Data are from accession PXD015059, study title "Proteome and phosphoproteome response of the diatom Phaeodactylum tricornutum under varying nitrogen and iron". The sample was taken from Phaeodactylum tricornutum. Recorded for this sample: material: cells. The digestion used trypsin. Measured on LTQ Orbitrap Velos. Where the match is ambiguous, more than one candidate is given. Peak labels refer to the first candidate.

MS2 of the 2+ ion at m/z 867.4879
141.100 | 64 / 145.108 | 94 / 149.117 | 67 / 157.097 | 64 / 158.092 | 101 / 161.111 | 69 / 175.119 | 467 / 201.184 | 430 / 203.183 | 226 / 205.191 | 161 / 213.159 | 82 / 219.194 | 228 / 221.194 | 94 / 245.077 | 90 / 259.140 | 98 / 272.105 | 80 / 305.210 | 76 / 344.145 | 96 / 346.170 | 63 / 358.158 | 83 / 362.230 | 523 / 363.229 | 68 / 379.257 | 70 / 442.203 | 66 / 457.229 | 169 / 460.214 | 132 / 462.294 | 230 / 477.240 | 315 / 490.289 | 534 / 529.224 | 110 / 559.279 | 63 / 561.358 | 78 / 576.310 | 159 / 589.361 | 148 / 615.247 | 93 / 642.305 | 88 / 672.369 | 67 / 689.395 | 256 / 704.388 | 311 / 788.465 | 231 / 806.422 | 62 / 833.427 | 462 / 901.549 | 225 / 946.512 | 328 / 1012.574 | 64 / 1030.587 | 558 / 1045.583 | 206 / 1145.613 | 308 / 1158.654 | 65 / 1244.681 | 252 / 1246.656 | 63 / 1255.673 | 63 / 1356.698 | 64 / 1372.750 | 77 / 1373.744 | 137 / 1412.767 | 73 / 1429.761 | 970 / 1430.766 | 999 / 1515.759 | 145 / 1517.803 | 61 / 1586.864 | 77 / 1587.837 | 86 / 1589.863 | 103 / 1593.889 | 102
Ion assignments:
175.119  y1 +R
477.240  y5
576.310  y6 +V
689.395  y7 +L
788.465  y8 +V
901.549  y9 +I
1030.587  y10 +E
1145.613  y11 +D
1244.681  y12 +V
1372.750  y13 +Q
362.230  b1 +[iTRAQ8plex]-G
490.289  b2 +Q
589.361  b3 +V
704.388  b4 +D
833.427  b5 +E
946.512  b6 +I
1045.583  b7 +V
1158.654  b8 +L
158.092  y1-NH3
259.140  y2-NH3
346.170  y3-NH3
460.214  y5-NH3
559.279  y6-NH3
672.369  y7-NH3
1012.574  y10-H2O
462.294  a2
561.358  a3
157.097  int(VG)
213.159  int(IV)
245.077  int(DE)
344.145  int(VDE)
358.158  int(DEI)
457.229  int(VDEI)
305.210  tag ion
Top hit: [iTRAQ8plex]-GQVDEIVLVGGSTR [almost certain]
Modified residues: an iTRAQ 8-plex tag on the N-terminus | Molecular formula: C67[13C]7H128N21[15N]O25 | Monoisotopic mass: 1732.9626 Da | Backbone bonds with an ion: 10 of 13 | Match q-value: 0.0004 | Organism: Phaeodactylum tricornutum | Neutral mass: 1732.961 Da | Order not shown by the fragments: G10-T13